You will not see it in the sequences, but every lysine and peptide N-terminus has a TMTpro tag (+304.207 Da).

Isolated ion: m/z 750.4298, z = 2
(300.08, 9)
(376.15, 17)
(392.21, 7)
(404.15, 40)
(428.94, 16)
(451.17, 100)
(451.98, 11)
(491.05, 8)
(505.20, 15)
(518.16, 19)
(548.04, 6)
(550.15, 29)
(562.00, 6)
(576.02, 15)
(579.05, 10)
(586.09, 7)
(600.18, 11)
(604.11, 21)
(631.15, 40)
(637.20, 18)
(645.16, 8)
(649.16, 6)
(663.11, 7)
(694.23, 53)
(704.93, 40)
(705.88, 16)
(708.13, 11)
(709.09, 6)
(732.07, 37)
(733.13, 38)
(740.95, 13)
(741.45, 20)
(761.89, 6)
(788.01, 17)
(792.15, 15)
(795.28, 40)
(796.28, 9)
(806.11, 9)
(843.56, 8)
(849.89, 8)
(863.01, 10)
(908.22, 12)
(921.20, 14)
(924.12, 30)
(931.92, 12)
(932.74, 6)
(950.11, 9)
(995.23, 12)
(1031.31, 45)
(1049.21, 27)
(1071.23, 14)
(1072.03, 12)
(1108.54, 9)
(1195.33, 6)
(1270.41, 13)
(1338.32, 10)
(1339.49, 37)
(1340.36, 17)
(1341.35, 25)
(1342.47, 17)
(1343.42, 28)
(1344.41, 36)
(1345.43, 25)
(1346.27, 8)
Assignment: SLSAEEQK
Reliability: 99%
Mods: only the fixed ones; Chemical formula: C52[13C]14H112N12[15N]4O22; Theoretical neutral mass: 1498.8488 Da; Error: -2.5 ppm; Intensity explained: 13%; Observed mass: 1498.845 Da
Ions assigned: 392.21 b1 | 451.17 y1 | 451.98 y1 isotope | 505.20 b2 | 741.45 precursor-H2O++ | 1108.54 y7

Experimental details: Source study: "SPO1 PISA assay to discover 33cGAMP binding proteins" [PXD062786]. The material is from Bacillus phage SPO1. The study asks which proteins in Bacillus phage SPO1-infected cell lysate bind the bacterial immune signal 3′3′-cGAMP, as part of discovering the anti-CBASS protein Acb4. Lysates were incubated with buffer, 3′3′-cGAMP or 3′3′-cGG, heated across a temperature gradient, and the soluble proteins were compared by TMT-multiplexed proteome integral solubility alteration (PISA) proteomics. Sample conditions: material: phage-infected cell lysate; extract: soluble protein after heat treatment (PISA); multiplexed conditions: buffer control, 3′3′-cGAMP 200 µM, 3′3′-cGG 200 µM; heat gradient 48–58 °C. Cleaved with trypsin. Acquisition details: instrument Orbitrap Eclipse, fragmentation CID. The fragment scans are low resolution (about ±0.5 m/z).